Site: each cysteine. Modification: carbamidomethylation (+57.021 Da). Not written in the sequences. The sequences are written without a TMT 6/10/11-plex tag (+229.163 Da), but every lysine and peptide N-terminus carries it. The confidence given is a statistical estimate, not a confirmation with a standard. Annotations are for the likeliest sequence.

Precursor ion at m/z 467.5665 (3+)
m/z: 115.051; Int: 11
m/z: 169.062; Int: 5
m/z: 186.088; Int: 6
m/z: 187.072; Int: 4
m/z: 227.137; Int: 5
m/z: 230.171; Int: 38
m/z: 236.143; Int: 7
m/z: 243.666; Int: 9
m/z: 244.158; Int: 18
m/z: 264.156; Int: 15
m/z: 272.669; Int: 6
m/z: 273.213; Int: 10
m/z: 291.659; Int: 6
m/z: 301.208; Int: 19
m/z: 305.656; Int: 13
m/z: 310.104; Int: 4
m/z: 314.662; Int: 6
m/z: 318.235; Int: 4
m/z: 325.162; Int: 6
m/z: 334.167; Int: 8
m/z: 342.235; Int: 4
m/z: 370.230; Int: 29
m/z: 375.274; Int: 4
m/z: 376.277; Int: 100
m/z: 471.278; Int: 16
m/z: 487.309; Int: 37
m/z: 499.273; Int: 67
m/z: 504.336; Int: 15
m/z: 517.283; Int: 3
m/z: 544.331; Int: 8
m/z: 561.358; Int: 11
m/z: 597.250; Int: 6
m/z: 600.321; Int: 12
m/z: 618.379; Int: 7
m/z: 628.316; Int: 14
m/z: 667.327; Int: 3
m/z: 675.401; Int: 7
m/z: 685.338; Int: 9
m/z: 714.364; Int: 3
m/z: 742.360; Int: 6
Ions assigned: y(1) +K = 376.277; y(2) +Q = 504.336; y(3) +G = 561.358; y(4) +G = 618.379; y(5) +G = 675.401; b(1) +A = 301.208; b(3) +S(ph)E = 597.250; y(2)-17 = 487.309; y(2)-17^2 = 244.158; y(3)-17 = 544.331; y(3)-17^2 = 272.669; b(2)-98 = 370.230; b(3)-98 = 499.273; b(4)-98 = 628.316; b(5)-98 = 685.338; b(6)-98 = 742.360; a(1) = 273.213; GG internal = 115.051; EG-18 internal = 169.062; GQ internal = 186.088; EG internal = 187.072; intact tag = 230.171
Possible identities:
1) AS(ph)EEGGGQK 99%
Modified residues: phosphorylation on S2
Monoisotopic mass: 1399.6750 Da
Precursor mass error: +1.9 ppm
Bonds covered: 7 of 8
Taxon: Mus musculus

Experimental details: The sample originates from Mus musculus.